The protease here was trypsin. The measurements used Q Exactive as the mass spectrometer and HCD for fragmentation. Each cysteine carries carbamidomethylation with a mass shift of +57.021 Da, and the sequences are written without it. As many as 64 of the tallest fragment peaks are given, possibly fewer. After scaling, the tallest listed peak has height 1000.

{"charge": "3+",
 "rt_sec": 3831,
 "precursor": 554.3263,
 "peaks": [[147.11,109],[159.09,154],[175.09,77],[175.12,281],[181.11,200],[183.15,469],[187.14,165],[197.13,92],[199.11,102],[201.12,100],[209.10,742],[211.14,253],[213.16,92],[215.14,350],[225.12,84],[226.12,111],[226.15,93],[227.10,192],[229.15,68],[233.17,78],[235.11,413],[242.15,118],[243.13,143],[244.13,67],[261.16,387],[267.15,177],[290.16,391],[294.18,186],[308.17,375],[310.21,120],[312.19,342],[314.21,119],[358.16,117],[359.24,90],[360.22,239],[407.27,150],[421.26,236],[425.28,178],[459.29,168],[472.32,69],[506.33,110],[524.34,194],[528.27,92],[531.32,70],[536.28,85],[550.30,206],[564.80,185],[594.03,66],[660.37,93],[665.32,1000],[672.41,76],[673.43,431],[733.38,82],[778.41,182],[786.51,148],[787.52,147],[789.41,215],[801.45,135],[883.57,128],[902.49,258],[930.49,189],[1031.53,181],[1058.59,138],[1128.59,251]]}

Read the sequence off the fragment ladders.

The neutral mass is 1659.957 Da for the 3+ precursor at m/z 554.3263.

y series read C-terminus first; origin at water plus a proton (19.018):
y1 147.11: +128.09 = K
y2 261.16: +114.05 = N
y3 360.22: +99.06 = V
y4 459.29: +99.07 = V
y6 673.43: +214.14 = perhaps L/I + T (order unknown)
y7 786.51: +113.08 = L/I
y8 883.57: +97.06 = P
Taking the last y ion from MH+ leaves 777.39 = a stretch that the mass alone does not identify

The b series is read from the N-terminus and starts from a proton (1.007):
b2 209.10: +208.09 = perhaps A + H (order unknown)
b3 308.17: +99.07 = V
b4 421.26: +113.09 = L/I
b5 550.30: +129.04 = E
b6 665.32: +115.02 = D
b7 778.41: +113.09 = L/I

Result: {208.09}VLEDLPL{214.14}VVNK, incomplete where a mass is shown. Each L may be isoleucine.

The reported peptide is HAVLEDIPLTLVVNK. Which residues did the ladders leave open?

208.09 Da is HA, whose residues add up to 208.096.
214.14 Da is TL, whose residues add up to 214.132.
Its calculated mass is 1659.956 Da, and the precursor gives 1659.957.

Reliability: confident, 99%
Peaks accounted for: b6 = 665.32, b2 = 209.10, y6 = 673.43, b3-H2O = 290.16, y2 = 261.16, b3 = 308.17, internal PLT = 312.19, y3 = 360.22, b4 = 421.26, b5 = 550.30, a2 = 181.11, internal PLTLV = 524.34, internal PLT-H2O = 294.18, b7 = 778.41, internal IPLT = 425.28, y4 = 459.29, y7 = 786.51, y8 = 883.57, internal TLV = 314.21, internal LED = 358.16, y1 = 147.11, y2-NH3 = 244.13